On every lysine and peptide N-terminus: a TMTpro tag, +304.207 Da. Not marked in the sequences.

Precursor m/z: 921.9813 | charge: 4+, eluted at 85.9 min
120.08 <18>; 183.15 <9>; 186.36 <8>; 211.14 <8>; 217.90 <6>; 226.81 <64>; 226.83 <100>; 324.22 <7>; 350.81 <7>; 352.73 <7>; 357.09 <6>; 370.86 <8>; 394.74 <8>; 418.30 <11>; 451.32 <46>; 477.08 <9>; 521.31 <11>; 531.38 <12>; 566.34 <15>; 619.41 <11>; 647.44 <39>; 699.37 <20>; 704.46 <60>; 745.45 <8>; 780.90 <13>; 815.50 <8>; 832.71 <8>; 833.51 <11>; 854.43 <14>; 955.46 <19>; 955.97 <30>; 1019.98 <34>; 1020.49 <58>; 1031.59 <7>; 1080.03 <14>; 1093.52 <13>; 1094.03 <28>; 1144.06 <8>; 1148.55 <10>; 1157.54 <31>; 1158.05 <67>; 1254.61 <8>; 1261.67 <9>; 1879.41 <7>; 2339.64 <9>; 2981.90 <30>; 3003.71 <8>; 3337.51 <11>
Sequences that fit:
1. LIQEQADASHYFSDEFQPLLNTEGPVK [0.99]
Theoretical neutral mass: 3683.8968 Da
Precursor error: -0.2 ppm
Bonds covered: 13 of 26
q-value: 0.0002
Observed mass: 3683.896 Da
Assignments: imm F 120.08; y3^2+ 324.22; y4^2+ 352.73; b1 418.30; y1 451.32; b2 531.38; y3 647.44; b10^2+ 699.37; y4 704.46; b11^2+ 780.90; y5-H2O 815.50; y5 833.51; b12^2+ 854.43; b14^2+ 955.46; b14^2+ iso1 955.97; b15^2+ 1019.98; b15^2+ iso1 1020.49; b16^2+ 1093.52; b16^2+ iso1 1094.03; b17-H2O^2+ 1148.55; b17^2+ 1157.54; b17^2+ iso1 1158.05

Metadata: Protease for the digest: trypsin. Spectra were acquired on Orbitrap Fusion Lumos.